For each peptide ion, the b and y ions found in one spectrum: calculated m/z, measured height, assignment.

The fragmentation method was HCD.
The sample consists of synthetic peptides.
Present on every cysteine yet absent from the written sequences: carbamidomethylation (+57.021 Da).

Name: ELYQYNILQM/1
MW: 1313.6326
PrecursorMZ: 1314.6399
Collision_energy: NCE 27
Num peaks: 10
278.117 23 y2
391.201 30 y3
504.285 15 y4
534.256 32 b4
697.319 31 b5
781.391 13 y6
811.362 51 b6
924.446 100 b7
1037.530 35 b8
1165.589 10 b9

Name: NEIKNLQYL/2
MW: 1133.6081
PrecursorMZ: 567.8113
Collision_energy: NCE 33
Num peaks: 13
132.102 37 y1
244.093 85 b2
295.165 100 y2
356.703 10 b6^2
357.177 39 b3
420.732 5 b7^2
423.224 4 y3
599.315 19 b5
712.399 34 b6
778.446 31 y6
840.457 39 b7
891.530 23 y7
1003.521 5 b8

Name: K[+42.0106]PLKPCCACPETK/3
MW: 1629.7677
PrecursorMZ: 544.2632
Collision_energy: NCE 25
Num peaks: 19
147.113 4 y1
248.160 16 y2
268.166 4 b2
381.250 2 b3
383.718 1 b6^2
463.733 2 b7^2
474.256 6 y4
499.252 4 b8^2
561.722 13 y9^2
579.267 11 b9^2
625.770 7 y10^2
634.286 5 y5
682.312 24 y11^2
692.315 20 b11^2
705.324 6 y6
730.838 100 y12^2
742.838 2 b12^2
865.354 2 y7
1122.438 11 y9

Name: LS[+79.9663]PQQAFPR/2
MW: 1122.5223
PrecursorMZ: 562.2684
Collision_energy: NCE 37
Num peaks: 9
175.119 15 y1
272.172 39 y2
281.090 7 b2
419.240 28 y3
422.227 14 y7^2
490.277 62 y4
618.336 100 y5
746.394 81 y6
843.447 35 y7

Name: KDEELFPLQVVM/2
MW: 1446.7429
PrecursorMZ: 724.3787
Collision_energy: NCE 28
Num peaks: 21
150.058 22 y1
244.129 3 b2
249.127 64 y2
348.195 7 y3
373.172 2 b3
430.213 22 b7^2
476.254 6 y4
486.755 14 b8^2
502.214 5 b4
550.785 86 b9^2
600.319 92 b10^2
615.298 32 b5
649.853 13 b11^2
686.391 39 y6
762.367 100 b6
833.459 11 y7
859.420 3 b7
972.504 24 b8
1100.562 61 b9
1199.631 61 b10
1298.699 5 b11